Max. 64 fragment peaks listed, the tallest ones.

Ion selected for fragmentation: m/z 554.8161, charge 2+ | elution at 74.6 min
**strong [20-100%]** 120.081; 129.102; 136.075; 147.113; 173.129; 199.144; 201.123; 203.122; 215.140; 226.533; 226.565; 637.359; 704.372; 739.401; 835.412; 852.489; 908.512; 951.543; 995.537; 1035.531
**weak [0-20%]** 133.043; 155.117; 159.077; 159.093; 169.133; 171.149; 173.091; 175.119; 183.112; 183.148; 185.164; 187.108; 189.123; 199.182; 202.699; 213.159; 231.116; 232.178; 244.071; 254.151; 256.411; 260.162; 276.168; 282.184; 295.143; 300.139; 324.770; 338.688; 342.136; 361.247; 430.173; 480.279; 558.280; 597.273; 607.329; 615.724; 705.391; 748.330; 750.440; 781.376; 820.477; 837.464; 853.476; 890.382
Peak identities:
147.113 → y1
361.247 → y3
637.359 → y5
750.440 → y6
837.464 → y7
908.512 → y8
995.537 → y9
201.123 → b2
129.102 → y1-H2O
183.112 → b2-H2O
254.151 → b3-H2O
173.129 → a2
120.081 → imm F
First choice: ISASIFETLK 99%
Calculated mass: 1107.6176 Da
Precursor mass error: +0.1 ppm
Matched intensity: 34%
Bond coverage: 7 of 9
Protein match: Aminopeptidase P family protein (CBS1_09780, A0ABX5QV13)
Residues: 108-117

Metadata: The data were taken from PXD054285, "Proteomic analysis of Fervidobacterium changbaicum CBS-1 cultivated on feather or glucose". Sample from Fervidobacterium changbaicum. Sample conditions: strain: CBS-1; genome: CP026721. The protein sample was treated with trypsin for digestion. These spectra were measured on Orbitrap Exploris 480.